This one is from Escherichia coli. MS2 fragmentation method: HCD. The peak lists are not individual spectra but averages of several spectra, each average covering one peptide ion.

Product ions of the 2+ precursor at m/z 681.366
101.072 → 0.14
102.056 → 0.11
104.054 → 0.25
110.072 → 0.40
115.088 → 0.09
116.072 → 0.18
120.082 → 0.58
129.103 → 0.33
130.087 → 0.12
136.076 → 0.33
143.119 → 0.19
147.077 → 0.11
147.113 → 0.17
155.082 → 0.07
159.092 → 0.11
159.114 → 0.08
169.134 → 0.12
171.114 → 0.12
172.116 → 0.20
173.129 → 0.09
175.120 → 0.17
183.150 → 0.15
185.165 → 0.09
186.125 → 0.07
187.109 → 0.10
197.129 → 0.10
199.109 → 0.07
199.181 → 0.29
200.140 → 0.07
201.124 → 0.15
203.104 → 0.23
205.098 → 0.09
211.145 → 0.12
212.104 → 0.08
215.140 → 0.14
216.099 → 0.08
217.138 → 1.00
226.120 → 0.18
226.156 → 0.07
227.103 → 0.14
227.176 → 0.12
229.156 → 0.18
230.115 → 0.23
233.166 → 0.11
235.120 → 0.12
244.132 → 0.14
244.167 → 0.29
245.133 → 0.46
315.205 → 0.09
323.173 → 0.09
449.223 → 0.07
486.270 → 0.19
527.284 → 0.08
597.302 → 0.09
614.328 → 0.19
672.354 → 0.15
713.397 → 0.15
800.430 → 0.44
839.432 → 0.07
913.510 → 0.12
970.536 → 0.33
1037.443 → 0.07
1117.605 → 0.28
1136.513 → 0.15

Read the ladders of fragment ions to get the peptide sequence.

The precursor ion (m/z 681.366, charge 2+) has a neutral mass of 1360.717 Da.

y ladder, read from the C-terminal end, beginning with water plus a proton (19.018):
y1 147.113: +128.095 = K
y2 244.167: +97.054 = P
y3 315.205: +71.038 = A
y5 486.270: +171.065 = a gap that may be G + N (this step gives no order)
y6 614.328: +128.058 = Q
y7 713.397: +99.069 = V
y8 800.430: +87.033 = S
y9 913.510: +113.080 = L/I
y10 970.536: +57.026 = G
y11 1117.605: +147.069 = F
From the last y ion to the whole peptide (MH+): 244.12 = a gap that may be F + P, or L/I + M (this step gives no order)

Stepping through the b ions from the N-terminus, beginning from a proton (1.007):
b2 245.133: +244.126 = a gap that may be F + P, or L/I + M (this step gives no order)
b4 449.223: +204.090 = a gap that may be F + G (this step gives no order)

Partial sequence: [244.126 Da]FGLSVQ[171.065 Da]APK. L = Leu or Ile.

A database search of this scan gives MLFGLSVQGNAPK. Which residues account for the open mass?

ML weighs 244.125, for the gap of 244.126.
GN weighs 171.064, for the gap of 171.065.
Calculated mass 1360.717 Da; observed 1360.717 Da.

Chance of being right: 0.99
Peaks accounted for: 101.072: imm Q | 104.054: imm M | 120.082: imm F | 129.103: y(1)-H2O+ | 130.087: y(1)-NH3+ | 143.119: int. GL-CO | 147.113: y(1)+ | 159.114: int. SV-CO | 171.114: int. GL | 173.129: int. LS-CO | 187.109: int. SV | 201.124: int. LS | 205.098: int. FG | 217.138: a(2)+ | 226.156: y(2)-H2O+ | 244.167: y(2)+ | 245.133: b(2)+ | 315.205: y(3)+ | 449.223: b(4)+ | 486.270: y(5)+ | 597.302: y(6)-NH3+ | 614.328: y(6)+ | 713.397: y(7)+ | 800.430: y(8)+ | 913.510: y(9)+ | 970.536: y(10)+ | 1117.605: y(11)+